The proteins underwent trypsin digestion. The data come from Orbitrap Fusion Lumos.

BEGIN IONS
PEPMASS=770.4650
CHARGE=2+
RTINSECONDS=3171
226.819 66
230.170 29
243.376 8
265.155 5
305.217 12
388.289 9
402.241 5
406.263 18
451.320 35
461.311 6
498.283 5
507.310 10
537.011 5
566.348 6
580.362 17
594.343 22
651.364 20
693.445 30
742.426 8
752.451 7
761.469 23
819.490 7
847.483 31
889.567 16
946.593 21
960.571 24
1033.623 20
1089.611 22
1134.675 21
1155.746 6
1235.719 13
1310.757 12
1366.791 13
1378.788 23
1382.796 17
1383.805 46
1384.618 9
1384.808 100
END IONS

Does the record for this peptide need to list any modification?
Yes, the peptide is modified: a TMTpro tag on the N-terminus and a TMTpro tag on K9.

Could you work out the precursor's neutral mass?
1538.915 Da, from (m/z − 1.00728) × 2.

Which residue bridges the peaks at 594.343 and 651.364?
They sit 57.021 apart, and that matches glycine (G) (residue mass 57.021).

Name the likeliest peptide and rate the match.
[TMTpro]-TTSGPVLEK[TMTpro] [99%]

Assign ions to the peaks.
[(451.320, "y1"), (580.362, "y2"), (693.445, "y3"), (889.567, "y5"), (946.593, "y6"), (1033.623, "y7"), (1134.675, "y8"), (406.263, "b1"), (507.310, "b2"), (594.343, "b3"), (651.364, "b4"), (847.483, "b6"), (960.571, "b7"), (1089.611, "b8"), (566.348, "a3"), (819.490, "a6"), (305.217, "cleaved tag")]

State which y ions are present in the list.
y1, y2, y3, y5, y6, y7 and y8.

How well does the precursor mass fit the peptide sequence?
With a calculated m/z of 770.4655, the error comes to -0.7 ppm.

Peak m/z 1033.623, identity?
The peak at m/z 1033.623 is y7: the last 7 residues (SGPVLEK), charge 1+.

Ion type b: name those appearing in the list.
b1, b2, b3, b4, b6, b7 and b8.